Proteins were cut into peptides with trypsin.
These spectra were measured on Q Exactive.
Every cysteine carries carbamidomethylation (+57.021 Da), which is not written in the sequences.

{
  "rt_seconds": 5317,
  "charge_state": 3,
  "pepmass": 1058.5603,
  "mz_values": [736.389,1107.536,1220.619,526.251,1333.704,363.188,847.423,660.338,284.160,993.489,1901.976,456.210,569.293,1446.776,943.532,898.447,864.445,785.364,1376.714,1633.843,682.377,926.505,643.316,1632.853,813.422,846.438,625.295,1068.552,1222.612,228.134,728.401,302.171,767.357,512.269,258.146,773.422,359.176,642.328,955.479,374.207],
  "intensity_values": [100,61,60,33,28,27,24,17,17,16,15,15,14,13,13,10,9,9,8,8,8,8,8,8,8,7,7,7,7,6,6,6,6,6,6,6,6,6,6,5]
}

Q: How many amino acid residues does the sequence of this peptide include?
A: Residue count: 29.

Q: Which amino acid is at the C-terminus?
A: That is lysine (K).

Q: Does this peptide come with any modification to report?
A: No, none.

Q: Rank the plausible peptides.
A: STILNMIGLIDTPTAGELIINEQPIYSEK (firm)

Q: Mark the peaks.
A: 228.134 -> int(LN) | 258.146 -> y2-H2O | 284.160 -> b3-H2O | 302.171 -> b3 | 359.176 -> int(LNM) | 363.188 -> y3 | 374.207 -> int(PIY) | 456.210 -> int(PTAGE) | 512.269 -> b5-NH3 | 526.251 -> y4 | 569.293 -> int(PTAGEL) | 642.328 -> b6-H2O | 643.316 -> b6-NH3 | 660.338 -> b6 | 736.389 -> y6 | 773.422 -> b7 | 813.422 -> b8-NH3 | 846.438 -> y7-H2O | 847.423 -> y7-NH3 | 864.445 -> y7 | 926.505 -> b9-NH3 | 943.532 -> b9 | 993.489 -> y8 | 1107.536 -> y9 | 1220.619 -> y10 | 1333.704 -> y11 | 1446.776 -> y12 | 1632.853 -> y14 | 1633.843 -> y14 M+1 | 1901.976 -> y17